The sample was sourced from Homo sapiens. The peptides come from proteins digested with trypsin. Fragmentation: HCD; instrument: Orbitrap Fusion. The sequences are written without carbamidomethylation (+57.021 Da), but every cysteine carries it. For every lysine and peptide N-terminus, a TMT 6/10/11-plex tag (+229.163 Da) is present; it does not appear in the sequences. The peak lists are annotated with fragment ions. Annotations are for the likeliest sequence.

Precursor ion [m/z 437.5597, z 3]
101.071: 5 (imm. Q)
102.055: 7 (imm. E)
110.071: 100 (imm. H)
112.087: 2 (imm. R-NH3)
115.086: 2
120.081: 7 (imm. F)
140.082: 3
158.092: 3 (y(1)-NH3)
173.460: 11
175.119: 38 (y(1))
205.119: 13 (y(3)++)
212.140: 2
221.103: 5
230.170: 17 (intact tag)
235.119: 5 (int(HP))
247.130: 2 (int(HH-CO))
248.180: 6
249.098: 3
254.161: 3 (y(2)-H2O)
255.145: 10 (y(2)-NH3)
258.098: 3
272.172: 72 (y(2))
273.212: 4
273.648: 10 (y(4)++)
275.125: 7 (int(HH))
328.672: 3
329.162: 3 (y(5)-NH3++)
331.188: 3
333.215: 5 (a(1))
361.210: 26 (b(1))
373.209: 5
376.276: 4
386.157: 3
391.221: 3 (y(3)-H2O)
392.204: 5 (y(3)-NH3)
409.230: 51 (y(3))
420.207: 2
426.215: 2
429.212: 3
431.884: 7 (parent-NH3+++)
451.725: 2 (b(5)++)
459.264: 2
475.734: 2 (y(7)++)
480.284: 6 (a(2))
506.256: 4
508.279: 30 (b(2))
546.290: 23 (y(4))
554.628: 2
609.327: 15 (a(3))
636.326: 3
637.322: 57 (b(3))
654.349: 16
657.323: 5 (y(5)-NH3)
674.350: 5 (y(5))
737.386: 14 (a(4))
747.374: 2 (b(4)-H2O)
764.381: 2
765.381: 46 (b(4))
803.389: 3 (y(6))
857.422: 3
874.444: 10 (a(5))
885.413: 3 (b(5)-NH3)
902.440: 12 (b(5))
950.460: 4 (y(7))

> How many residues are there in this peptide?
Residue count: 8.

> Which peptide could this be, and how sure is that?
MFEQHHPR
Confidence in the match: very strong

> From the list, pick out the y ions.
y1, y2, y3, y4, y5, y6 and y7.

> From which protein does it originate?
Testis-expressed protein 53 (TEX53, A0A1B0GU33), residues 27 to 34.